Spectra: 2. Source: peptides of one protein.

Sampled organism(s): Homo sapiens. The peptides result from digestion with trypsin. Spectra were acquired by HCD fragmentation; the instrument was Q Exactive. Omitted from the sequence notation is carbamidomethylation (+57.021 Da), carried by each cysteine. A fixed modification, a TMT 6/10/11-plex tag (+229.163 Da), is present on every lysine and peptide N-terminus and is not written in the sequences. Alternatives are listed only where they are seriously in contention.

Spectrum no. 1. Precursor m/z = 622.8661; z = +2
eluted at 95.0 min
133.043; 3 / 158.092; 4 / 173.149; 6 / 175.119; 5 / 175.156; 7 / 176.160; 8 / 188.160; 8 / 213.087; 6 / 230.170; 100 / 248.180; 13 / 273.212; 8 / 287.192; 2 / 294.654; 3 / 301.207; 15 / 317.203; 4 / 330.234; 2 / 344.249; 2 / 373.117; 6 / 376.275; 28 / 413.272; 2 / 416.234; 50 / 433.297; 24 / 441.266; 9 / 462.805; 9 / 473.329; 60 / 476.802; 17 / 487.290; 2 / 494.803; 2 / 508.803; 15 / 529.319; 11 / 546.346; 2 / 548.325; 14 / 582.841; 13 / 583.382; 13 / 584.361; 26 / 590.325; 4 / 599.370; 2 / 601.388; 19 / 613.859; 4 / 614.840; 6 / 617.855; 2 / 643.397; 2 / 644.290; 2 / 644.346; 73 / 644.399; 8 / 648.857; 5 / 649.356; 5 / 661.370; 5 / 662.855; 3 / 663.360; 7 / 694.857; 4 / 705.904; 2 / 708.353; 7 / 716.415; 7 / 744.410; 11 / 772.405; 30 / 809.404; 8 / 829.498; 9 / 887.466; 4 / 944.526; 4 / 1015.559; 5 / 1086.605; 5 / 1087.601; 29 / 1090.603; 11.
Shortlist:
* ADLDQPK (very high)
Ions assigned: 230.17: whole tag, 273.21: a1, 301.21: b1, 376.28: y1, 416.23: b2, 473.33: y2, 529.32: b3, 584.36: y3-NH3, 601.39: y3, 613.86: parent-H2O^2, 644.35: b4, 716.42: y4, 744.41: a5, 772.41: b5, 829.50: y5, 944.53: y6

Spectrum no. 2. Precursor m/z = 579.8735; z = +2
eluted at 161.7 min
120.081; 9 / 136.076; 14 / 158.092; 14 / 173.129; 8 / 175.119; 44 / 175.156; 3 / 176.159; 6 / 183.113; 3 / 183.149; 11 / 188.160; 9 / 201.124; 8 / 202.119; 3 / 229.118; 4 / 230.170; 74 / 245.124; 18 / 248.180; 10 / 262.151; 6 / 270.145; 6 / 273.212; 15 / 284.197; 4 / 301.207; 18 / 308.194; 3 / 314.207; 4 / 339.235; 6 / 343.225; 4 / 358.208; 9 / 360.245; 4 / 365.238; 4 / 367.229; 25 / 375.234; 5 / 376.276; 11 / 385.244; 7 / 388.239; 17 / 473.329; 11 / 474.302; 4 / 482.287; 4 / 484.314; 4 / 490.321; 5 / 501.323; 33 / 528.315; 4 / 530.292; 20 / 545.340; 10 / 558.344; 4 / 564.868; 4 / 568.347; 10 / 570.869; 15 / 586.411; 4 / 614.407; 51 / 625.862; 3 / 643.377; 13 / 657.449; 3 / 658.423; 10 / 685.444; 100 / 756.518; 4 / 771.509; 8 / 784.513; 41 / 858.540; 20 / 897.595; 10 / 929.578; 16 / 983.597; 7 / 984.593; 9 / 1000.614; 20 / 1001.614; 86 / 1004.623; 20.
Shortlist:
* ASLLAVLSR (very high)
Ions assigned: 158.09: y1-NH3, 173.13: internal-SL-CO, 175.12: y1, 183.11: internal-SL-H2O, 201.12: internal-SL, 230.17: whole tag, 245.12: y2-NH3, 262.15: y2, 273.21: a1, 284.20: internal-LAV, 301.21: b1, 314.21: internal-SLL, 358.21: y3-NH3, 360.25: a2, 375.23: y3, 385.24: internal-SLLA, 388.24: b2, 473.33: a3, 474.30: y4, 501.32: b3, 528.32: y5-NH3, 545.34: y5, 570.87: parent-H2O^2, 586.41: a4, 614.41: b4, 657.45: a5, 658.42: y6, 685.44: b5, 756.52: a6, 771.51: y7, 784.51: b6, 858.54: y8, 897.60: b7

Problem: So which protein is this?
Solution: Torsin-4A (TOR4A, Q9NXH8).

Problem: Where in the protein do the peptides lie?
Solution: ADLDQPK (69-75), ASLLAVLSR (342-350).

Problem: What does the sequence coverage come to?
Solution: The coverage comes to 16 of 423 residues, or 4%.